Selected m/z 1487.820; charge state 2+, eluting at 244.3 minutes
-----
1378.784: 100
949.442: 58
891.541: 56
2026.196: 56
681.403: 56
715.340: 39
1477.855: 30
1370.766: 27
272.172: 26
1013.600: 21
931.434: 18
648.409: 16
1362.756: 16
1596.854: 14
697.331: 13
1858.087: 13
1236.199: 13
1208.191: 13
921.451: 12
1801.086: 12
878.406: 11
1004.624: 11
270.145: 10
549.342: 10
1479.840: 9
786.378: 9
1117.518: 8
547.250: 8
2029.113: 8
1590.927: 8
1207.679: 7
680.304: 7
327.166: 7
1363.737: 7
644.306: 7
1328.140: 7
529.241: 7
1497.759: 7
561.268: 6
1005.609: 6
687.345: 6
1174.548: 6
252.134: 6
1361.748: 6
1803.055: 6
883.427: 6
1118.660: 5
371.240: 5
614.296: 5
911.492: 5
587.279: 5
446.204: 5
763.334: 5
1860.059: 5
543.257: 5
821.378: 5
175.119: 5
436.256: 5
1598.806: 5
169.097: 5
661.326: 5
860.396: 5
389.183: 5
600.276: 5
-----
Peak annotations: [(169.097, "int(PA)"), (175.119, "y1"), (252.134, "int(PAT-H2O)"), (270.145, "int(PAT)"), (272.172, "y2"), (327.166, "int(PATG)"), (371.240, "y3"), (389.183, "int(PYGA)"), (436.256, "int(PAGPL)"), (543.257, "b6-H2O"), (549.342, "int(PAGPLI)"), (561.268, "b6"), (587.279, "int(PATGPY)"), (681.403, "y7"), (821.378, "b8"), (860.396, "b9-H2O"), (878.406, "b9"), (891.541, "y9"), (921.451, "a10"), (931.434, "b10-H2O"), (949.442, "b10"), (1004.624, "y10"), (1013.600, "y20++"), (1117.518, "b12"), (1118.660, "y11"), (1174.548, "b13"), (1207.679, "y24++"), (1208.191, "y24++ isotope"), (1236.199, "y25++"), (1361.748, "y13-NH3"), (1370.766, "y28++"), (1378.784, "y13"), (1477.855, "y14"), (1497.759, "b16"), (1590.927, "y15"), (1596.854, "b17"), (1801.086, "y17"), (1858.087, "y18"), (2026.196, "y20")]
Potential peptides:
- AYPATGPYGAPAGPLIVPYNLPLPGGVVPR: near certain
Matched intensity: 76% | Bonds covered: 18 of 29 | From protein: Galectin-3 (LGALS3, P17931) | Protein's organism: Homo sapiens | Order taken from the database: A1-Y2, P3-T5, P7-Y8, P11-A12, P14-L15, P18-Y19, P22-L23, P24-V27

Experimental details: The biological source of the sample is Homo sapiens. Conditions of this sample: material: cell line; strain: OVISE. Frag. method: HCD.